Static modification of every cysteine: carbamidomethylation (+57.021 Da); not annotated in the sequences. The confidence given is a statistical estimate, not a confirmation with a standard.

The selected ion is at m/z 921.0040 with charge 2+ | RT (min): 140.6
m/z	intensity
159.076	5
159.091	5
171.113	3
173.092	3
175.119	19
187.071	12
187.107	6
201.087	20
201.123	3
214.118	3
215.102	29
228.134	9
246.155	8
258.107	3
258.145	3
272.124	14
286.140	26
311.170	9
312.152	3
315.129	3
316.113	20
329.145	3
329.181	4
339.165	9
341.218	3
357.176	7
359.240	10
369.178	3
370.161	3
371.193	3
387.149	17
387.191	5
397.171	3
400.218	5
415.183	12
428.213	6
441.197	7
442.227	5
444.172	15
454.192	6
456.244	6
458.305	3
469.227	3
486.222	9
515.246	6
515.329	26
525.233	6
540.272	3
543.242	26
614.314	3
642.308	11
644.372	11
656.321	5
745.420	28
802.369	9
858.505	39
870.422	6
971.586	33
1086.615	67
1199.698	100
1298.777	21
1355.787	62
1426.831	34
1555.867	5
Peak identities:
mz,ion
159.08,int(DA-28)
173.09,int(AE-28)
175.12,y_1
187.07,int(DA)
187.11,a_2
201.09,int(AE)
215.10,b_2
228.13,int(AGV)
246.16,y_2
258.11,int(EAG)
258.15,a_3
272.12,int(AEA)
286.14,b_3
316.11,int(DAE)
329.15,int(AEAG)
341.22,int(AGVL)
357.18,int(EAGV)
359.24,y_3
387.15,int(DAEA)
397.17,b_4-18
415.18,b_4
458.31,y_4
486.22,b_5
515.25,a_6
515.33,y_5
525.23,b_6-18
543.24,b_6
614.31,a_7
642.31,b_7
644.37,y_6
745.42,y_7
858.51,y_8
870.42,b_9
971.59,y_9
1086.62,y_10
1199.70,y_11
1298.78,y_12
1355.79,y_13
1426.83,y_14
1555.87,y_15
Best candidate: VDAEAGVLDILTEGVLAR [confident]
Modified residues: none
Elemental formula: C80H137N21O28
Calculated mass: 1839.9942 Da
Precursor error: -0.4 ppm
Intensity explained: 85%
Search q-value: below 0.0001
Organism: Ruegeria pomeroyi
Observed mass: 1839.993 Da
Order not shown by the fragments: V1-D2

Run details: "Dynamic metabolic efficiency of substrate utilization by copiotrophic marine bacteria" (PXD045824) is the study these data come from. The study's record names Alteromonas macleodii and Ruegeria pomeroyi DSS-3. Protease used: trypsin. The measurements were made on Orbitrap Fusion.